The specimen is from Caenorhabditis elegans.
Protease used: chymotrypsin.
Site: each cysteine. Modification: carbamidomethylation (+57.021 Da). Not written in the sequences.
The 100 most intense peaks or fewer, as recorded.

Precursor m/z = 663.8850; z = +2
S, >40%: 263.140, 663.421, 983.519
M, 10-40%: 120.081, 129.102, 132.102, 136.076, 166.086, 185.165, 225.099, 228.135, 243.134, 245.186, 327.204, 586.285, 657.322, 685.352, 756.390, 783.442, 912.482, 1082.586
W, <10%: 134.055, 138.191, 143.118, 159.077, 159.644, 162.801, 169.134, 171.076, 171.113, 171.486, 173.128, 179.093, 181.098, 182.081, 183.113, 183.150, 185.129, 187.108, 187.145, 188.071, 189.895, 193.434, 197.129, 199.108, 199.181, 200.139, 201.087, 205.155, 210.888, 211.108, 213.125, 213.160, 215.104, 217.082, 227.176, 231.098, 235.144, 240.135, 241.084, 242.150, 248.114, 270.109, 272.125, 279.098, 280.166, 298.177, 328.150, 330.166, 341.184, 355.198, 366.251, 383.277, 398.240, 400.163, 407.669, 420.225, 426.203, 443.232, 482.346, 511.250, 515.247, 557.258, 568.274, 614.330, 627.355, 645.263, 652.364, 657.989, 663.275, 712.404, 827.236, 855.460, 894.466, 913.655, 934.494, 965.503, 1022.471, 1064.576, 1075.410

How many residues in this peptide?
13 residues.

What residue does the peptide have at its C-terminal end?
Leucine or isoleucine, symbol L/I.

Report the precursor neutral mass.
A neutral mass of 1325.755 Da follows from (m/z − 1.00728) × 2.

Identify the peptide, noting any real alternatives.
- INVAKGEAEAVIL	almost certain

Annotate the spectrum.
m/z 132.10: y1
m/z 245.19: y2
m/z 228.14: b2
m/z 327.20: b3
m/z 398.24: b4
m/z 712.40: b7
m/z 783.44: b8
m/z 912.48: b9
m/z 983.52: b10
m/z 1082.59: b11
m/z 227.18: y2-H2O
m/z 211.11: b2-NH3
m/z 894.47: b9-H2O
m/z 965.50: b10-H2O
m/z 1064.58: b11-H2O
m/z 200.14: a2
m/z 272.13: int AEA

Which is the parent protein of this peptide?
Stomatin-like protein stl-1 (stl-1, H2FLJ1), residues 237 to 249.

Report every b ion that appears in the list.
b2, b3, b4, b7, b8, b9, b10 and b11.